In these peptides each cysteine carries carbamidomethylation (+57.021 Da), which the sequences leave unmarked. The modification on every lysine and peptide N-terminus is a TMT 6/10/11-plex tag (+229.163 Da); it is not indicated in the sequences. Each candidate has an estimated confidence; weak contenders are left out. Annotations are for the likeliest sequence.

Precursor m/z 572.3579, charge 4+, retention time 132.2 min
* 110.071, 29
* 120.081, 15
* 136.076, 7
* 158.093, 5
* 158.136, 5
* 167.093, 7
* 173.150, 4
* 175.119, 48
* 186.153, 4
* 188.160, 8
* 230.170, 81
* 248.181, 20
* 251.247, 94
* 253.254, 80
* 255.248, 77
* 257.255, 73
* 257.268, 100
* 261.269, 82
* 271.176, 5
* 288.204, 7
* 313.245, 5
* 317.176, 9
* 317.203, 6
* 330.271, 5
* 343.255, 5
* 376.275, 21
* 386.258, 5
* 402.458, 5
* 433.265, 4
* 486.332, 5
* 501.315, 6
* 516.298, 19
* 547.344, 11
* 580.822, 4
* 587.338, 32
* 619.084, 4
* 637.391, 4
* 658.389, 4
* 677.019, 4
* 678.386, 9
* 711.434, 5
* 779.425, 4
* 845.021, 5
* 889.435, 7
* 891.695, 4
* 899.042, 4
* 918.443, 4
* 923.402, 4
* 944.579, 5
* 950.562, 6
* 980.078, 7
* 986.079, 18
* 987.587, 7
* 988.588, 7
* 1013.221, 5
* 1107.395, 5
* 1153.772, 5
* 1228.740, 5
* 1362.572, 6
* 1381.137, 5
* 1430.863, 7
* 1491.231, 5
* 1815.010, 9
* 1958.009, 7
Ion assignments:
158.093 y1-NH3+
175.119 y1+
230.170 cleaved tag
271.176 y2-NH3+
288.204 y2+
317.203 b1+
486.332 y6++
501.315 y4+
516.298 b4+
587.338 b5+
658.389 b9++
Sequences that fit: {"SGAAAIKEELKNVLR": 0.90}
Mods: only the fixed ones
Formula: C93[13C]12H183N24[15N]3O28
Theoretical neutral mass: 2285.4040 Da
Precursor error: -0.6 ppm
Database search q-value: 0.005
Taxon: Mytilus galloprovincialis
Order not shown by the fragments: G2-A4, I6-E9, L10-K11, N12-V13

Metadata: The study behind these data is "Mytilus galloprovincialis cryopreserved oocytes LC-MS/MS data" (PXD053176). The origin of the sample is Mytilus galloprovincialis. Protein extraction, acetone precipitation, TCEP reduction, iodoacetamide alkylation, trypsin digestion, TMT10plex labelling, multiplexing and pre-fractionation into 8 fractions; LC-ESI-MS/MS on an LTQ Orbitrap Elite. Experimental condition: material: oocytes; multiplexed conditions: seawater control, DMSO 1.5 M, ethylene glycol 1.5 M, each cryoprotectant with flash freezing or monitored slow freezing; fraction: 8. The protease used was trypsin. Acquisition instrument: LTQ Orbitrap Elite.